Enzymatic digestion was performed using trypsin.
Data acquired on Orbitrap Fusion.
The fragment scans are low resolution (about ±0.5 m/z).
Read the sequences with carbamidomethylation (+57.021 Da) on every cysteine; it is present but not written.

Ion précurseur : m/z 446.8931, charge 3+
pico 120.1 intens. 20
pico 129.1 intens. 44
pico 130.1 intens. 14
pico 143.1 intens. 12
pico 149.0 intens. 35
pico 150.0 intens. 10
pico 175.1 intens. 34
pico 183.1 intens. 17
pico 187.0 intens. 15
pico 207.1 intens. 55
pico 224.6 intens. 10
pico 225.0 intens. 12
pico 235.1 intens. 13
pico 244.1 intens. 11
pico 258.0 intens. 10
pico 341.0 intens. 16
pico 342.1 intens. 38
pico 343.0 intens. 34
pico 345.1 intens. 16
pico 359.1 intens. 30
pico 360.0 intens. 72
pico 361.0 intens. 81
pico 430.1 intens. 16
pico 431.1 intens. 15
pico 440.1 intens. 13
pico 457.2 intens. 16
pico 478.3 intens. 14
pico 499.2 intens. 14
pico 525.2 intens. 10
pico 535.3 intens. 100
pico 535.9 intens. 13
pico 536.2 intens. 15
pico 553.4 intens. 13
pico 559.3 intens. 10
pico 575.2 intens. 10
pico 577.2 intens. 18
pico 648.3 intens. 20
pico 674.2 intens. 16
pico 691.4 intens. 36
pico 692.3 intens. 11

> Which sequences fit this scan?
#1 SFKDVNLSSGER 99%

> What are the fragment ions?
[(175.1, "y1 +R"), (361.0, "y3 +GE"), (224.6, "y4^2 +S"), (535.3, "y5 +S"), (648.3, "y6 +L"), (235.1, "b2 +SF"), (478.3, "b4 +KD"), (577.2, "b5 +V"), (691.4, "b6 +N"), (559.3, "b5-H2O"), (207.1, "a2"), (120.1, "imm F"), (692.3, "b6+i")]

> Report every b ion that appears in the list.
b2, b4, b5 and b6.

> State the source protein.
Lectin-like protein At3g16530 (At3g16530, Q9LK72), residues 191 to 202 (not unique: other genes encoding it, 5).

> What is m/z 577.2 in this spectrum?
That peak, m/z 577.2, is b5: the first 5 residues (SFKDV), charge 1+.